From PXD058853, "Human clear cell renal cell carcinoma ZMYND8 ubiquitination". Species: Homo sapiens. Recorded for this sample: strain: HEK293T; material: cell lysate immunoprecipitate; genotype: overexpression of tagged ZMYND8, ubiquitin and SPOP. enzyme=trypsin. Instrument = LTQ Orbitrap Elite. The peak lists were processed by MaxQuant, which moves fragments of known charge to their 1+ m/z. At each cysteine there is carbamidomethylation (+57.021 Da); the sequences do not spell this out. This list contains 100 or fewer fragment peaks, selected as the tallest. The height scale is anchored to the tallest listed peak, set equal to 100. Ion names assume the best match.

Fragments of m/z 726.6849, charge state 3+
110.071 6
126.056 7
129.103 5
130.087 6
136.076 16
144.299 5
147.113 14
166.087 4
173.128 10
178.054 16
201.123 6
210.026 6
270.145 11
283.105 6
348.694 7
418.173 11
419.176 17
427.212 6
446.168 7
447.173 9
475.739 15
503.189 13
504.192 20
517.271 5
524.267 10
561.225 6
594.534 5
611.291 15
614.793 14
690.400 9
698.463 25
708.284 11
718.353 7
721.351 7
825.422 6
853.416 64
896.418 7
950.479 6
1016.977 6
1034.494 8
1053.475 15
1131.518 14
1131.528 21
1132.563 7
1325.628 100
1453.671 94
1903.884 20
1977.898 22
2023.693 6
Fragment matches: 1325.628 y(11), 853.416 b(8), 1131.528 y(9), 1903.884 b(17), 475.739 b(9)++, 611.291 b(6), 147.113 y(1), 614.793 y(10)++, 524.267 b(10)++, 825.422 a(8), 950.479 b(9), 130.087 y(1)-NH3, 427.212 b(8)++, 129.103 y(1)-H2O
Match: GGRPNEIEPPPPEMPPWQK and a sodium ion in place of a proton (+21.982 Da), position not fixed by the fragments [low, 40%]
Measured neutral mass: 2177.033 Da